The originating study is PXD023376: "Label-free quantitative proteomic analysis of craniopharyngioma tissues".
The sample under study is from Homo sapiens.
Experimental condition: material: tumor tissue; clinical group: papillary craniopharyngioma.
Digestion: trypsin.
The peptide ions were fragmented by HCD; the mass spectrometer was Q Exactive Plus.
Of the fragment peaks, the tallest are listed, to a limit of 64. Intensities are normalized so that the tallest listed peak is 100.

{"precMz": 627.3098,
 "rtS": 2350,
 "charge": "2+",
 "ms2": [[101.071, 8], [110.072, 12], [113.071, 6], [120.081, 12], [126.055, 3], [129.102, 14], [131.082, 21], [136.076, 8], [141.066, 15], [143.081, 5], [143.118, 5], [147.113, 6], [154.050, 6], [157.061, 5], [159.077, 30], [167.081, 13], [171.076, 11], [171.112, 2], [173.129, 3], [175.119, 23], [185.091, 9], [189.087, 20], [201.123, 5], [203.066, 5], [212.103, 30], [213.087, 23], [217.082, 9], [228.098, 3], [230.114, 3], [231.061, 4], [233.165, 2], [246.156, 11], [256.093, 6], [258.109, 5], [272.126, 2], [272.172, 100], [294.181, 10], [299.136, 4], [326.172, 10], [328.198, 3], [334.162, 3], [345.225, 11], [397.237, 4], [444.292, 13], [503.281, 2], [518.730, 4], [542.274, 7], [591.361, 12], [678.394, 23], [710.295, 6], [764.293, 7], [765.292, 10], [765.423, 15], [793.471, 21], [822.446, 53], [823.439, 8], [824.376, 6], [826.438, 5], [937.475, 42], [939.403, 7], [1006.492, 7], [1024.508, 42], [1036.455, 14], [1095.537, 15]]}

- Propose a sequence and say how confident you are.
  ASASDGSSFVVAR (prob. 99%)

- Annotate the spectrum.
  822.45 y8 | 1024.51 y10 | 937.48 y9 | 159.08 b2 | 212.10 b3-H2O | 678.39 y6 | 175.12 y1 | 131.08 a2 | 1095.54 y11 | 141.07 b2-H2O | 765.42 y7 | 444.29 y4 | 591.36 y5 | 120.08 immonium F | 246.16 y2 | 345.23 y3 | 1006.49 y10-H2O | 143.12 internal VA-CO | 203.07 internal SD | 299.14 b4-H2O | 230.11 b3 | 328.20 y3-NH3 | 171.11 internal VA

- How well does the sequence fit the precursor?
  The m/z should be 627.3097 in theory, so the error is +0.2 ppm.